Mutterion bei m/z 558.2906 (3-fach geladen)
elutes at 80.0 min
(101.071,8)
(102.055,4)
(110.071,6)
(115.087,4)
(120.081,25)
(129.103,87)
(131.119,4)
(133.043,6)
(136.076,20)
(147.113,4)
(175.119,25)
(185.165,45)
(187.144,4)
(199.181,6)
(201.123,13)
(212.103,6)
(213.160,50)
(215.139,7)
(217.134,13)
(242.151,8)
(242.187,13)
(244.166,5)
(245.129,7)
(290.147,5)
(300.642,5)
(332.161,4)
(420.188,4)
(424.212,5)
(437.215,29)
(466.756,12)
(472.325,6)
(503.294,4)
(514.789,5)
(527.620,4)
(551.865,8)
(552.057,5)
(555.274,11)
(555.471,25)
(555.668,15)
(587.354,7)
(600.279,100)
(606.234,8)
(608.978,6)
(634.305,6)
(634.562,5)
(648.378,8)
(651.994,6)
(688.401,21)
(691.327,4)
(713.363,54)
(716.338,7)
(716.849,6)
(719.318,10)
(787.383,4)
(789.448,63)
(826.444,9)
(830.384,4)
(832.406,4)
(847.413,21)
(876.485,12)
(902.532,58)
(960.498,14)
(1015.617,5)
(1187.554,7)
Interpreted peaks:
175.119	y1
290.147	y2
437.215	y3
600.279	y4
300.642	y4²⁺
713.363	y5
826.444	y6
1187.554	y9
716.338	y11²⁺
242.187	b2
847.413	b7
424.212	b7²⁺
960.498	b8
420.188	y3-NH3
830.384	b7-NH3
332.161	int(PFS)
606.234	int(PFSC[Carbamidomethyl]N)
719.318	int(PFSC[Carbamidomethyl]NL)
120.081	imm. F
133.043	imm. C(cam)
136.076	imm. Y
Assignment: LKPFSC[Carbamidomethyl]NLLYFDR (99%)
Chemical formula: C78H117N19O20S | Error: +3.4 ppm | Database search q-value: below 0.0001 | Measured neutral mass: 1671.850 Da | Order taken from the database: L1-K2, P3-F4, S5-N7
Likely co-fragmented peptide: VLITTDLLAR, charge 2, m/z 557.85; its peaks: b2 213.160, y4 472.325, y5 587.354, y6 688.401, y7 789.448, y8 902.532, y9 1015.617

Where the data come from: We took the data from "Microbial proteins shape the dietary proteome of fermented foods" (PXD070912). The enzyme used for digestion was trypsin. MS2 spectra: HCD, acquired on Orbitrap Exploris 480.